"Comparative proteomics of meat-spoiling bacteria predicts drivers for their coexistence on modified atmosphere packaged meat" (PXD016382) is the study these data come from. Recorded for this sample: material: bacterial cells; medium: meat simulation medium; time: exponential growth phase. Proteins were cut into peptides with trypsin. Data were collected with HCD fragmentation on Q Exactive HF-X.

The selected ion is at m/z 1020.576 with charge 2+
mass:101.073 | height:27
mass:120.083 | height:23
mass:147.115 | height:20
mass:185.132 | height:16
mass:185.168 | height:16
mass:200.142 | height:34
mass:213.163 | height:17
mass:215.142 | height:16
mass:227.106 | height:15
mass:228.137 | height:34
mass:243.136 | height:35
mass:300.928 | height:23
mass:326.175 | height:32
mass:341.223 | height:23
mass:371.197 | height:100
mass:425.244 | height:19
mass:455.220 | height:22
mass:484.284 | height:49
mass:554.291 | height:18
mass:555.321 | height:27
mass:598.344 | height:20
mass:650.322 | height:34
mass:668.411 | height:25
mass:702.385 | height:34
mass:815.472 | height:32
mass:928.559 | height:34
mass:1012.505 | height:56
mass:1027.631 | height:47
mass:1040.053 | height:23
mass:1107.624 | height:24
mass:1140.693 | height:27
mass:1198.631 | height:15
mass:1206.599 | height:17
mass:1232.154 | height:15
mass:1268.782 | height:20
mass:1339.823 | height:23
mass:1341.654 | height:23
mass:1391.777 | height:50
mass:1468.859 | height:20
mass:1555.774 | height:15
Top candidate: ELTEVEAQIVLINDAVGVK 0.99
PTMs: none
Formula: C90H154N22O31
Backbone bonds with an ion: 9 of 18
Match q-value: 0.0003
Peak labels:
mass:101.073 | height:27 | annotation:immonium Q
mass:120.083 | height:23 | annotation:n/a
mass:147.115 | height:20 | annotation:y1
mass:185.132 | height:16 | annotation:n/a
mass:185.168 | height:16 | annotation:n/a
mass:200.142 | height:34 | annotation:n/a
mass:213.163 | height:17 | annotation:n/a
mass:215.142 | height:16 | annotation:a2
mass:227.106 | height:15 | annotation:n/a
mass:228.137 | height:34 | annotation:AVG internal
mass:243.136 | height:35 | annotation:b2
mass:300.928 | height:23 | annotation:n/a
mass:326.175 | height:32 | annotation:b3-H2O
mass:341.223 | height:23 | annotation:QIV internal
mass:371.197 | height:100 | annotation:n/a
mass:425.244 | height:19 | annotation:n/a
mass:455.220 | height:22 | annotation:b4-H2O
mass:484.284 | height:49 | annotation:n/a
mass:554.291 | height:18 | annotation:b5-H2O
mass:555.321 | height:27 | annotation:n/a
mass:598.344 | height:20 | annotation:n/a
mass:650.322 | height:34 | annotation:n/a
mass:668.411 | height:25 | annotation:n/a
mass:702.385 | height:34 | annotation:y7
mass:815.472 | height:32 | annotation:y8
mass:928.559 | height:34 | annotation:y9
mass:1012.505 | height:56 | annotation:n/a
mass:1027.631 | height:47 | annotation:y10
mass:1040.053 | height:23 | annotation:n/a
mass:1107.624 | height:24 | annotation:n/a
mass:1140.693 | height:27 | annotation:n/a
mass:1198.631 | height:15 | annotation:n/a
mass:1206.599 | height:17 | annotation:n/a
mass:1232.154 | height:15 | annotation:n/a
mass:1268.782 | height:20 | annotation:y12
mass:1339.823 | height:23 | annotation:y13
mass:1341.654 | height:23 | annotation:n/a
mass:1391.777 | height:50 | annotation:n/a
mass:1468.859 | height:20 | annotation:y14
mass:1555.774 | height:15 | annotation:n/a